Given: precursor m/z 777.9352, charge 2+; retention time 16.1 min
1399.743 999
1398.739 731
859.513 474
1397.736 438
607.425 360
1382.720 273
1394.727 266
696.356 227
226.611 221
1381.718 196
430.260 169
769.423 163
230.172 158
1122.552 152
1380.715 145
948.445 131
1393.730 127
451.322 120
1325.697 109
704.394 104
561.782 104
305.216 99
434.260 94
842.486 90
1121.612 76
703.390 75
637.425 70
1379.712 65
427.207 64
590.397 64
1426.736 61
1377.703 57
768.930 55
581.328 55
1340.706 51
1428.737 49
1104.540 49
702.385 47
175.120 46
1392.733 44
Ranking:
* (tmtpro)-EFDHDRK(tmtpro) (almost certain)
Mods: a TMTpro tag on the N-terminus and a TMTpro tag on K7
Elemental formula: C56[13C]14H109N15[15N]4O20
Calculated monoisotopic mass: 1553.8447 Da
Precursor error: +7.1 ppm
Explained intensity: 32%
Species: Mus musculus
Stretches of unproven order: H4-D5
What each peak is: 305.216 tag ion, 430.260 y4²⁺, 434.260 b1, 451.322 y1, 581.328 b2, 590.397 y2-NH3, 607.425 y2, 696.356 b3, 768.930 p-H2O²⁺, 769.423 p-NH3²⁺, 842.486 y4-NH3, 859.513 y4, 948.445 b5, 1104.540 b6, 1121.612 y6

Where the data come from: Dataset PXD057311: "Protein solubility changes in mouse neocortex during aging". Derived from Mus musculus. The study examines how protein solubility changes in mouse neocortex during aging, profiling the insoluble proteome (insolubilome) as a readout of proteostasis. Neocortex tissue fractions from mice of different ages were labelled with 18-plex TMT, pooled and fractionated, so every run contains all conditions. Neocortex tissue fractions run on short gels, in-gel trypsin digestion, TMT 18-plex labelling, pooling, basic pH reverse phase fractionation, nano C18 LC-MS/MS (90 min gradient) in data-dependent HCD mode on an Orbitrap. Conditions of this sample: run type: fraction series; material: neocortex; fraction: basic pH fraction 54. Peptides were produced with trypsin as the protease. Tandem mass spectra were obtained on Orbitrap Exploris 480 by means of HCD fragmentation.